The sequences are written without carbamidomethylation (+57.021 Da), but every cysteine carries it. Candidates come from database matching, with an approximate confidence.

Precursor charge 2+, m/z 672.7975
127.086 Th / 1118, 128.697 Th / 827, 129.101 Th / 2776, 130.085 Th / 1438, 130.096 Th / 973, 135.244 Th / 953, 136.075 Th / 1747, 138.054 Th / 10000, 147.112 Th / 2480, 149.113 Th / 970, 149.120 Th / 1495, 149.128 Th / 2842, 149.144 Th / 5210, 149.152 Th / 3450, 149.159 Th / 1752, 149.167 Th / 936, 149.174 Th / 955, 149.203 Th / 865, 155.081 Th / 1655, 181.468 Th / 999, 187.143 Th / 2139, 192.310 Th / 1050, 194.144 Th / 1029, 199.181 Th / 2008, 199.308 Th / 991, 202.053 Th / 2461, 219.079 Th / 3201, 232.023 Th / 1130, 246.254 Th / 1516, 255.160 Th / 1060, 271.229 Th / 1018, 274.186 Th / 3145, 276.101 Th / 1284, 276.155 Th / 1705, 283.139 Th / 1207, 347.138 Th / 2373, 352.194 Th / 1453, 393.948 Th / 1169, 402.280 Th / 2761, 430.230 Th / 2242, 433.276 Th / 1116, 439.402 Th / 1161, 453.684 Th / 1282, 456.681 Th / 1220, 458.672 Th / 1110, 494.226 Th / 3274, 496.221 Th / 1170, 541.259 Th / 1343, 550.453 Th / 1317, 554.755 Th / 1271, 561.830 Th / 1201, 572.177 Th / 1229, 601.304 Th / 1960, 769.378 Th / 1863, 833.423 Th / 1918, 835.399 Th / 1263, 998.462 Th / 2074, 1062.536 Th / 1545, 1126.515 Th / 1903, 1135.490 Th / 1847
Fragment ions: y1 +K 147.112 | y2 +E 276.155 | y4 +AM(ox) 494.226 | y7 +NVQ 835.399 | y8 +Y 998.462 | y9 +Q 1126.515 | b2 +AM(ox) 219.079 | b3 +Q 347.138 | y1-H2O 129.101 | y1-NH3 130.085 | y4-CH4SO 430.230 | y9-H2O^2 554.755 | b2-CH4SO 155.081 | b3-CH4SO 283.139 | imm. Y 136.075
Peptide candidates:
  AM(ox)QYNVQAM(ox)EK	near certain, 99%
Elemental formula: C55H89N15O20S2
Share of listed intensity explained: 28%
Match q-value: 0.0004
Taxon: Flavobacterium johnsoniae
Measured neutral mass: 1343.580 Da

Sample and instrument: The sample derives from Flavobacterium johnsoniae UW101. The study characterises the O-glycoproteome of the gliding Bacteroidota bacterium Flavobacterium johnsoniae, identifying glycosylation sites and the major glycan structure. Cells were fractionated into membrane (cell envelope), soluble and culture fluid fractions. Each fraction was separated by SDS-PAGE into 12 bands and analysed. Experimental condition: strain: UW101; extract: SDS-PAGE gel bands, trypsin digest. Proteins were subjected to digestion with trypsin. Instrument for these spectra: Orbitrap Fusion Lumos.